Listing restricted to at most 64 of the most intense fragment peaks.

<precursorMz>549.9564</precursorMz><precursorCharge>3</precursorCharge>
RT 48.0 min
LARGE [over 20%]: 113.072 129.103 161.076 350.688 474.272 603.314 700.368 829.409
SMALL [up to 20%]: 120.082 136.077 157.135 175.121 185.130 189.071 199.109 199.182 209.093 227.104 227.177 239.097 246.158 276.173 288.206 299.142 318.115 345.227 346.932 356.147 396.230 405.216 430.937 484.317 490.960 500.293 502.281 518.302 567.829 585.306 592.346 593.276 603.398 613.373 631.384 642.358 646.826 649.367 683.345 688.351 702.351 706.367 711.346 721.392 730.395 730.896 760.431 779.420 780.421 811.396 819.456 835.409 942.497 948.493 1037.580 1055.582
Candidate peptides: {"GMEFKLIEPEEVAR": 0.99}
Monoisotopic mass: 1646.8338 Da; Observed mass: 1646.847 Da; Order not shown by the fragments: G1-M2
Annotation:
175.121 → y1
246.158 → y2
345.227 → y3
474.272 → y4
603.314 → y5
700.368 → y6
350.688 → y6++
829.409 → y7
942.497 → y8
1055.582 → y9
592.346 → y10++
730.395 → y12++
189.071 → b2
318.115 → b3
593.276 → b5
706.367 → b6
819.456 → b7
948.493 → b8
585.306 → y5-H2O
683.345 → y6-NH3
811.396 → y7-H2O
1037.580 → y9-H2O
721.392 → y12-H2O++
688.351 → b6-H2O
161.076 → a2
199.109 → internal EP-CO
199.182 → internal LI-CO
209.093 → internal EP-H2O
227.104 → internal EP
227.177 → internal LI
276.173 → internal FK
356.147 → internal EPE
405.216 → internal EFK
484.317 → internal KLIE
518.302 → internal EFKL
120.082 → immonium F

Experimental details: In terms of species, the sample is from Homo sapiens. For digestion, trypsin was used. Fragmentation = HCD.